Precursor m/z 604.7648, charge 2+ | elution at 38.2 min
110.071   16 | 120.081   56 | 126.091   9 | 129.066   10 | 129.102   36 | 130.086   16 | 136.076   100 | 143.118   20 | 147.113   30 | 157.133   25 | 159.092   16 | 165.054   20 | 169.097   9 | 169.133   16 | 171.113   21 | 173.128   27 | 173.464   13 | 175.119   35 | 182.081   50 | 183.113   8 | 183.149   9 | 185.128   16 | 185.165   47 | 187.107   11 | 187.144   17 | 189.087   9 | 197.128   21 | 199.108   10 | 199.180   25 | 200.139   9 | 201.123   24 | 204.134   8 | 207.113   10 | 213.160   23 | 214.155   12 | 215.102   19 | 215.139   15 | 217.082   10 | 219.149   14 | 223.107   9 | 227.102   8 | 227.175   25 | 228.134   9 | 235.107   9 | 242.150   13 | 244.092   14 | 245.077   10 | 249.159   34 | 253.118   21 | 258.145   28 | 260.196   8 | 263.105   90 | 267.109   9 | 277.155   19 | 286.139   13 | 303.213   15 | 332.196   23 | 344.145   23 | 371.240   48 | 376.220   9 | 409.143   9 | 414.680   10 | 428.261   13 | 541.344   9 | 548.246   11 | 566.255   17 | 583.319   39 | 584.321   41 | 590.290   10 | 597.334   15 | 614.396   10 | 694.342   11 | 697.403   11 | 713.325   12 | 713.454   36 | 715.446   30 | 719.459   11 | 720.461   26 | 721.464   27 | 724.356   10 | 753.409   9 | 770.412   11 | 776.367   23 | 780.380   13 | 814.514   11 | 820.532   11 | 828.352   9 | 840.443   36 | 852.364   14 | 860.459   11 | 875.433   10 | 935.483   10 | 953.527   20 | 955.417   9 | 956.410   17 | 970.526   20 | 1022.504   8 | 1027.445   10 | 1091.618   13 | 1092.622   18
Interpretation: EHGLEFDQAY
How sure: 0.80
Annotation: 136.076 is imm Y; 120.081 is imm F; 182.081 is y1; 253.118 is y2; 566.255 is b5; 956.410 is b8; 110.071 is imm H; 713.325 is b6; 548.246 is b5-H2O; 414.680 is b7++; 1027.445 is b9; 828.352 is b7; 267.109 is b2; 235.107 is y2-H2O

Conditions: The sample was digested using trypsin. Spectra were recorded on Orbitrap Fusion using HCD fragmentation.